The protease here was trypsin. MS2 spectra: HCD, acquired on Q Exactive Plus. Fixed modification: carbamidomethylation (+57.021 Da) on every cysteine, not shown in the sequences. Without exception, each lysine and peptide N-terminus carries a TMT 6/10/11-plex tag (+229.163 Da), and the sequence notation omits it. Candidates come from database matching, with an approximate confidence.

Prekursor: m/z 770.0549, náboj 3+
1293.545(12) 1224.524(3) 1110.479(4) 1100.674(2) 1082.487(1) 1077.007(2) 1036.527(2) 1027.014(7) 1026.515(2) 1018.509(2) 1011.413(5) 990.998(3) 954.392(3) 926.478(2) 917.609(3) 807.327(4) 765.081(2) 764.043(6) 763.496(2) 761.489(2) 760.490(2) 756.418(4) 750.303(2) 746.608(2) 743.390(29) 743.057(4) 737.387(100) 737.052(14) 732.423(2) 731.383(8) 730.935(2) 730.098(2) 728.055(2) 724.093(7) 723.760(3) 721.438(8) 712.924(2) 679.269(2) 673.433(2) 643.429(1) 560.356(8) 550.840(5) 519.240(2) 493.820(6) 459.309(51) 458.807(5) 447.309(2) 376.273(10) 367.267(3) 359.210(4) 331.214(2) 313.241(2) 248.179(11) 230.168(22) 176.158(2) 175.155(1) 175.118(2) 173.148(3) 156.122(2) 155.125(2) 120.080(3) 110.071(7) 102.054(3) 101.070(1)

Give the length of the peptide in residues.
It has 14 residues.

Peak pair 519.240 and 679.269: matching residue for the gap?
That is a gap of 160.029, so it matches cysteine (C) with carbamidomethylation (residue mass 160.031).

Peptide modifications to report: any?
Yes, it has phosphorylation on S10.

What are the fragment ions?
[(376.273, "y1"), (367.267, "y2²⁺"), (917.609, "y4"), (459.309, "y4²⁺"), (359.210, "b1"), (519.240, "b2"), (679.269, "b3"), (750.303, "b4"), (807.327, "b5"), (954.392, "b6"), (1011.413, "b7"), (1110.479, "b8"), (1224.524, "b9"), (493.820, "y5-H3PO4²⁺"), (1100.674, "y6-H3PO4"), (550.840, "y6-H3PO4²⁺"), (730.935, "y10-H3PO4²⁺"), (926.478, "y13-H3PO4²⁺"), (1293.545, "b10-H3PO4"), (331.214, "a1"), (1082.487, "a8"), (737.387, "precursor-H3PO4³⁺"), (764.043, "precursor-H2O³⁺"), (102.054, "Imm-E"), (120.080, "Imm-F"), (230.168, "cleaved tag")]

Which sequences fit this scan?
ECCAGFGVNS(ph)PSKK
P(correct): 0.99
Lower-ranked matches: none found

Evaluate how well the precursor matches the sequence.
Against the calculated m/z of 770.0527, the error is +2.9 ppm.

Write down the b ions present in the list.
b1, b2, b3, b4, b5, b6, b7, b8 and b9.

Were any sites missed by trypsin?
1 found, after K13.